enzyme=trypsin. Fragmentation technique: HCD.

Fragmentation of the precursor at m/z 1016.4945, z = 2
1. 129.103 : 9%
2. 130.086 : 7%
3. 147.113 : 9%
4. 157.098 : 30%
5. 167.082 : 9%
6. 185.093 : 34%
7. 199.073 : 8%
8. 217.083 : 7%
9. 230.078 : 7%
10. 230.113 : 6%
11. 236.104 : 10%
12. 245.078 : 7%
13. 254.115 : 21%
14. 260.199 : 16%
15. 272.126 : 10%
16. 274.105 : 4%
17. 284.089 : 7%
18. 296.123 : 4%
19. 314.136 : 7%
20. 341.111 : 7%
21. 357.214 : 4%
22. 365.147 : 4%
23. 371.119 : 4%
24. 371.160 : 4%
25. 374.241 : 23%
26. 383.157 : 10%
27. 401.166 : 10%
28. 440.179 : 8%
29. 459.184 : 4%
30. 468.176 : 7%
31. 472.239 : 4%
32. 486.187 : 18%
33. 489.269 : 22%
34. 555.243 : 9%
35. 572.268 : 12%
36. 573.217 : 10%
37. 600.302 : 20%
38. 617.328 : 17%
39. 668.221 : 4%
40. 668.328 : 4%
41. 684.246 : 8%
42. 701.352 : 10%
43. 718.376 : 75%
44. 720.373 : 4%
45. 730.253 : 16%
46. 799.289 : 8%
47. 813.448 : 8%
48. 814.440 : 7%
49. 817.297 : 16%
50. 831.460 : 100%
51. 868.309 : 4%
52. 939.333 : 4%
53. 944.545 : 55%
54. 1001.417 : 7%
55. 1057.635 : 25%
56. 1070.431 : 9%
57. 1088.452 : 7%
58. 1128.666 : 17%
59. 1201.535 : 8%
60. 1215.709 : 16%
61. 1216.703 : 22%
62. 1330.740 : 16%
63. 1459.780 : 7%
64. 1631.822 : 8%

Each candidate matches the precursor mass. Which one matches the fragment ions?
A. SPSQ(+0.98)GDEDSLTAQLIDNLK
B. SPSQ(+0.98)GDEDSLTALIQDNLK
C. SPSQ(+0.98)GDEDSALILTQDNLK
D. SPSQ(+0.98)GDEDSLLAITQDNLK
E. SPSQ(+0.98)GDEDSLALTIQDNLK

C. Match counts for b and y ions: 14 for A, 15 for B, 21 for C, 18 for D and 19 for E.

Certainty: almost certain, 99%
Peak annotations: y1 at 147.11, y2 at 260.20, y3 at 374.24, y4 at 489.27, y5 at 617.33, y6 at 718.38, y7 at 831.46, y8 at 944.55, y9 at 1057.64, y10 at 1128.67, y11 at 1215.71, y12 at 1330.74, y13 at 1459.78, y15 at 1631.82, b2 at 185.09, b3 at 272.13, b4 at 401.17, b6 at 573.22, b8 at 817.30, b11 at 1088.45, b12 at 1201.54, y1-H2O at 129.10, y1-NH3 at 130.09, y3-NH3 at 357.21, y4-NH3 at 472.24, y5-NH3 at 600.30, y6-NH3 at 701.35, y7-H2O at 813.45, y7-NH3 at 814.44, b2-H2O at 167.08, b3-H2O at 254.12, b4-H2O at 383.16, b5-H2O at 440.18, b7-H2O at 684.25, b8-H2O at 799.29, b11-H2O at 1070.43, a2 at 157.10, int SQ(+0.98)-H2O at 199.07, int SQ(+0.98) at 217.08, int DN at 230.08, int TQ at 230.11, int DE at 245.08, int SQ(+0.98)G at 274.11, int PSQ(+0.98)-H2O at 296.12, int PSQ(+0.98) at 314.14, int PSQ(+0.98)G at 371.16, int TQDN at 459.18, int PSQ(+0.98)GD at 486.19, y11 isotope at 1216.70